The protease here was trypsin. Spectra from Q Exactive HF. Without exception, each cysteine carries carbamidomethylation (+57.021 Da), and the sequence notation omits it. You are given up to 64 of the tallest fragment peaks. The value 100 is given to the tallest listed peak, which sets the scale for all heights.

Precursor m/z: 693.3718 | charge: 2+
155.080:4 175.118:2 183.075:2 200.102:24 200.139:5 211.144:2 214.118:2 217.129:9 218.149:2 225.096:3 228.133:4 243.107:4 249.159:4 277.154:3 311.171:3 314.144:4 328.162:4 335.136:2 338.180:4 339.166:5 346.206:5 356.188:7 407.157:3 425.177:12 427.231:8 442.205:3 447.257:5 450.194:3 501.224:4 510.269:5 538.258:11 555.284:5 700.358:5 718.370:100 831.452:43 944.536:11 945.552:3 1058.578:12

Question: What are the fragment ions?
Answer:
- y2+ +AK, 218.149
- y4+ +GA, 346.206
- y5+ +T, 447.257
- y8+ +PSS, 718.370
- y9+ +I, 831.452
- y10+ +I, 944.536
- y11+ +N, 1058.578
- b3+ +GAA, 200.102
- b4+ +Q, 328.162
- b5+ +N, 442.205
- b6+ +I, 555.284
- y2-H2O+, 200.139
- y8-H2O+, 700.358
- b5-NH3+, 425.177
- b6-NH3+, 538.258
- int(IP), 211.144
- int(NI), 228.133
- int(QN), 243.107
- int(AQN), 314.144
- int(QNI), 356.188
- int(AQNI), 427.231

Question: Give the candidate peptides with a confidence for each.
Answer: GAAQNIIPSSTGAAK (secure, 99%)

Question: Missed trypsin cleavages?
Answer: It has none.

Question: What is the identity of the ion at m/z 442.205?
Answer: At m/z 442.205 the ion is b5+, which denotes the first 5 residues (GAAQN), charge 1+.